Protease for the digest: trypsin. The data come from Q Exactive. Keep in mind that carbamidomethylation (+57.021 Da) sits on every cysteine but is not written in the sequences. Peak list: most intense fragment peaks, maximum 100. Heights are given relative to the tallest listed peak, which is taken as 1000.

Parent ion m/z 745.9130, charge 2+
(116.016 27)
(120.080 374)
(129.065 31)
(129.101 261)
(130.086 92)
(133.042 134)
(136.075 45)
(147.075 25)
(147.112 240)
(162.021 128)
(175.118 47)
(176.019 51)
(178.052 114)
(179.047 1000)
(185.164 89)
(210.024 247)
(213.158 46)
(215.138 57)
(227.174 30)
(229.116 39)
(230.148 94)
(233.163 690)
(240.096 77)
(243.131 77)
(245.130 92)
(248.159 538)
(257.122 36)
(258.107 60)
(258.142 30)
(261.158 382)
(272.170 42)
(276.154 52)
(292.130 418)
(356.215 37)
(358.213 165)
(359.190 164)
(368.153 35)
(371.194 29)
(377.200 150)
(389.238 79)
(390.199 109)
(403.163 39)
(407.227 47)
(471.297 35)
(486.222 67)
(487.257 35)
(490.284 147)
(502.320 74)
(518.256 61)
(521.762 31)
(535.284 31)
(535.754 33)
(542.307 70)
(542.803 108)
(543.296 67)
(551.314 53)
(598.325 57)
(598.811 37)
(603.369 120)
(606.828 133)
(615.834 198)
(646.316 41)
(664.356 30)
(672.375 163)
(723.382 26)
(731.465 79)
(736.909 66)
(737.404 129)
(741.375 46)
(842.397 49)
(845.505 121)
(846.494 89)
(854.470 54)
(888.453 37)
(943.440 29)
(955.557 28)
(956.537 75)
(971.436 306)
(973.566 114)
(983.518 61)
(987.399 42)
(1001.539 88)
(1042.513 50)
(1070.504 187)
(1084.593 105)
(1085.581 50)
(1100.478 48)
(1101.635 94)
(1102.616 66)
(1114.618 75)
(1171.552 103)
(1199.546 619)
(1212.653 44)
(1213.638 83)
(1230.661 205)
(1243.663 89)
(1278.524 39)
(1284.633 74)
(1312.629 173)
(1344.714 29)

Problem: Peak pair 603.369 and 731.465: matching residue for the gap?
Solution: The difference is 128.096, which corresponds to lysine (K), residue mass 128.095.

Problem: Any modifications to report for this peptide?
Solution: Negative.

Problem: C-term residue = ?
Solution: Lysine, symbol K.

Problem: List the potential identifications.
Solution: FLEQQNKLLETK
Chance of being right: 99%
Alternatives: nothing close

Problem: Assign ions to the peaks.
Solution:
120.080: Imm-F
129.101: y1-H2O
130.086: y1-NH3
147.112: y1
215.138: internal LE-CO
227.174: internal LL
230.148: y2-H2O
233.163: a2
240.096: internal EQ-H2O
243.131: internal LE
248.159: y2
257.122: internal QQ
258.107: internal EQ
261.158: b2
356.215: internal LLE
359.190: y3-H2O
377.200: y3
390.199: b3
490.284: y4
518.256: b4
542.307: y9-H2O^2
542.803: y9-NH3^2
551.314: y9^2
603.369: y5
606.828: y10-H2O^2
615.834: y10^2
646.316: b5
672.375: y11^2
731.465: y6
736.909: precursor-H2O^2
737.404: precursor-NH3^2
845.505: y7
888.453: b7
955.557: y8-H2O
956.537: y8-NH3
973.566: y8
983.518: b8-H2O
1001.539: b8
1084.593: y9-NH3
1114.618: b9
1212.653: y10-H2O
1213.638: y10-NH3
1230.661: y10
1243.663: b10
1344.714: b11

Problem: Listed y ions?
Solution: y1, y2, y3, y4, y5, y6, y7, y8, y9, y10 and y11.